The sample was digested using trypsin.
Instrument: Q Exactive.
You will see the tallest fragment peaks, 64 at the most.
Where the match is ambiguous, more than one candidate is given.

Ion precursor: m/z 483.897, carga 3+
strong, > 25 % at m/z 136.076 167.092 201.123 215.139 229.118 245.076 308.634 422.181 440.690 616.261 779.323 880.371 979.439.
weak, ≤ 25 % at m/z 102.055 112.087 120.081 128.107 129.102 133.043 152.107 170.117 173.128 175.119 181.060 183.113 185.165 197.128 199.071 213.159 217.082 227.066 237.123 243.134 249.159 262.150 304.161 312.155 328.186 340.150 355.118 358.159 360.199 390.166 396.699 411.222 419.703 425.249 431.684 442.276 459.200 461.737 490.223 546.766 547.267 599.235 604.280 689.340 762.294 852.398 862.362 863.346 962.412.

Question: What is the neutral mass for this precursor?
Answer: Subtract 1.00728 from the m/z and multiply the result by 3: 1448.669 Da.

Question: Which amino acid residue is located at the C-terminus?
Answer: R = arginine.

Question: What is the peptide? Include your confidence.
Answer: LEDIVTYH[+57.0215]C[+57.0215]SR
Posterior probability: 0.90

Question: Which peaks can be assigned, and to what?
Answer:
ion	m/z
y(1)	175.119
y(2)	262.150
y(3)	422.181
y(4)	616.261
y(4) 2+	308.634
y(5)	779.323
y(5) 2+	390.166
y(6)	880.371
y(6) 2+	440.690
y(7)	979.439
y(7) 2+	490.223
y(8) 2+	546.766
y(9) 2+	604.280
b(2)	243.134
b(3)	358.159
y(4)-NH3	599.235
y(5)-NH3	762.294
y(6)-H2O	862.362
y(6)-NH3	863.346
y(6)-H2O 2+	431.684
y(7)-NH3	962.412
b(3)-H2O	340.150
a(2)	215.139
VT-CO internal	173.128
VT-H2O internal	183.113
IV-CO internal	185.165
VT internal	201.123
IV internal	213.159
ED-CO internal	217.082
ED-H2O internal	227.066
DI internal	229.118
ED internal	245.076
DIV internal	328.186
H[+57.0215]C[+57.0215] internal	355.118
TYH[+57.0215] internal	459.200
imm. E	102.055
imm. R-NH3	112.087
imm. C(cam)	133.043
imm. Y	136.076
y(8) 2+ isotope	547.267

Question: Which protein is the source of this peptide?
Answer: Complement factor B (Cfb, P04186), residues 180 to 190; it is shared, with other genes numbering 1.

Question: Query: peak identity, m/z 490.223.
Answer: What appears at m/z 490.223 is y(7) 2+, namely the last 7 residues (VTYHCSR), charge 2+.

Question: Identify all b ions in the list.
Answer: b2 and b3.

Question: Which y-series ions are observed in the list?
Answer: y1, y2, y3, y4, y5, y6, y7, y8 and y9.